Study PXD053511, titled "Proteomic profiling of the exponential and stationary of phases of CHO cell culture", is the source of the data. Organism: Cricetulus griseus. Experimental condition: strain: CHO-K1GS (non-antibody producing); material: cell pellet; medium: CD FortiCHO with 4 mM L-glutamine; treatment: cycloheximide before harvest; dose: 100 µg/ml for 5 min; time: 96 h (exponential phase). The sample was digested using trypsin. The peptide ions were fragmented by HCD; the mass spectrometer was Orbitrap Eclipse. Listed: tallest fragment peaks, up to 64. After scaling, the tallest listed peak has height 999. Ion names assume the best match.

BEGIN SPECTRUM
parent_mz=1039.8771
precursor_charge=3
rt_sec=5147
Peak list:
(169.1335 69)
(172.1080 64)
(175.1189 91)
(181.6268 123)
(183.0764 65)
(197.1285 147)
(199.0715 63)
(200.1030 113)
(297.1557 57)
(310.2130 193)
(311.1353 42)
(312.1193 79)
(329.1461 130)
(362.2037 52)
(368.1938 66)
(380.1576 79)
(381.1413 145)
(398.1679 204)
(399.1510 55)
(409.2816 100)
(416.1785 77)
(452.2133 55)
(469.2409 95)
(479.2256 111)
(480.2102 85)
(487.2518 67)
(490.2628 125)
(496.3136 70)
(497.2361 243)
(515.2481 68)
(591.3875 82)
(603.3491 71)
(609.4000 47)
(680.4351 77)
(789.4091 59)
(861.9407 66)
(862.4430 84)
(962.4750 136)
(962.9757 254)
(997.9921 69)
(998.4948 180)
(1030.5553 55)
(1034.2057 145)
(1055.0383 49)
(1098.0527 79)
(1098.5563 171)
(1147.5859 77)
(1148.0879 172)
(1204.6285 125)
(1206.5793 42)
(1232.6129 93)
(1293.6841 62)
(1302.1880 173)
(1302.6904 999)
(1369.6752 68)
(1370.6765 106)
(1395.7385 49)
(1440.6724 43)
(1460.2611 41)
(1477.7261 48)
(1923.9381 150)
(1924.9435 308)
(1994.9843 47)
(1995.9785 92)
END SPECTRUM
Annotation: y3 (362.2037), y5 (490.2628), y6 (603.3491), y8 (789.4091), y10 (1030.5553), y12 (1232.6129), y13 (1369.6752), y18 (1923.9381), y18++ (962.4750), y19 (1994.9843), y19++ (997.9921), y21++ (1098.0527), y22++ (1147.5859), y25++ (1302.1880), b2 (200.1030), b3 (329.1461), b4 (416.1785), b5 (515.2481), y25-NH3++ (1293.6841), b2-NH3 (183.0764), b3-H2O (311.1353), b3-NH3 (312.1193), b4-H2O (398.1679), b4-NH3 (399.1510), b5-H2O (497.2361), a2 (172.1080), a5 (487.2518), prec-NH3+++ (1034.2057), internal PVI (310.2130), internal VPVI (409.2816), internal PVIVS (496.3136), internal PVIVSL (609.4000), y18++ 13C (962.9757), y21++ 13C (1098.5563), y22++ 13C (1148.0879), y13 13C (1370.6765), y18 13C (1924.9435), y19 13C (1995.9785)
Suggested sequence: QAESVPVIVSLAPENTLHSDLQGEIGASQK
Probability correct: 99%
Alternatives: nothing close
Modified residues: none | Error: +3.4 ppm | Share of listed intensity explained: 58% | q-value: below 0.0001 | From protein: A kinase anchor protein 12 (Akap12, A0A8C2MXL0) | Location: 1444-1473 | Organism: Cricetulus griseus